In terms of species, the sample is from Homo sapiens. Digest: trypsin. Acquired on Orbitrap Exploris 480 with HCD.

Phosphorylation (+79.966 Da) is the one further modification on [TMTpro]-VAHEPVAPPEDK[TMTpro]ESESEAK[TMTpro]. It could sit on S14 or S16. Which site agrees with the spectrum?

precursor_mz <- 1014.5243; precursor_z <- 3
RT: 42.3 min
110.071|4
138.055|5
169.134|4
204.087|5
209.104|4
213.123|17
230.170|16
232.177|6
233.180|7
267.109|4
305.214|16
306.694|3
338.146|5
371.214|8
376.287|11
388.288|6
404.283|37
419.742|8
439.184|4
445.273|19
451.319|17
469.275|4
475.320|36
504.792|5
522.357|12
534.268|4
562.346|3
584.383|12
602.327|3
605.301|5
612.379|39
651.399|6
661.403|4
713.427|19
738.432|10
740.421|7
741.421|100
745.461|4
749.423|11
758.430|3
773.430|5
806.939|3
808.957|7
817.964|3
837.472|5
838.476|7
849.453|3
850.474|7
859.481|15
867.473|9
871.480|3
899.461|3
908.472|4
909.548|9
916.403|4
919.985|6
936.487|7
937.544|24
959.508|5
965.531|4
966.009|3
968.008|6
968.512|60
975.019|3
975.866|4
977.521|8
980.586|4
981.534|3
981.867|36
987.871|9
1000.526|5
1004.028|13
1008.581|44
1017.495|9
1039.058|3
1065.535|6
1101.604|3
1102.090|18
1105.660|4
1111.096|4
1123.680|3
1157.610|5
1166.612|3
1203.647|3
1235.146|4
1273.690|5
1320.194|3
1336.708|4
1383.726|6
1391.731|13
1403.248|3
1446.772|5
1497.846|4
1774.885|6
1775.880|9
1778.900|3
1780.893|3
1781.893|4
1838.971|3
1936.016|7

Ion evidence (y4+ at 738.432 and y5+ at 867.473) fits S14, not S16. The modification is assigned to S14: [TMTpro]-VAHEPVAPPEDK[TMTpro]ES[Phospho]ESEAK[TMTpro].

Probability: 0.99
What each peak is:
- 451.319: y1+
- 522.357: y2+
- 651.399: y3+
- 738.432: y4+
- 867.473: y5+
- 1017.495: y12++
- 404.283: b1+
- 475.320: b2+
- 612.379: b3+
- 306.694: b3++
- 741.421: b4+
- 371.214: b4++
- 838.476: b5+
- 419.742: b5++
- 937.544: b6+
- 469.275: b6++
- 1008.581: b7+
- 504.792: b7++
- 936.487: y6-H3PO4+
- 1065.535: y7-H3PO4+
- 1497.846: y8-H3PO4+
- 749.423: y8-H3PO4++
- 806.939: y9-H3PO4++
- 1838.971: y11-H3PO4+
- 919.985: y11-H3PO4++
- 1936.016: y12-H3PO4+
- 968.512: y12-H3PO4++
- 1004.028: y13-H3PO4++
- 1102.090: y15-H3PO4++
- 1166.612: y16-H3PO4++
- 1235.146: y17-H3PO4++
- 1039.058: b14-H3PO4++
- 376.287: a1+
- 584.383: a3+
- 713.427: a4+
- 909.548: a6+
- 980.586: a7+
- 981.867: prec-H3PO4+++
- 209.104: internal-AH
- 267.109: internal-HE
- 338.146: internal-AHE
- 439.184: internal-PPED
- 871.480: internal-PPEDK[TMTpro]
- 1000.526: internal-PPEDK[TMTpro]E
- 110.071: immonium H
- 305.214: whole tag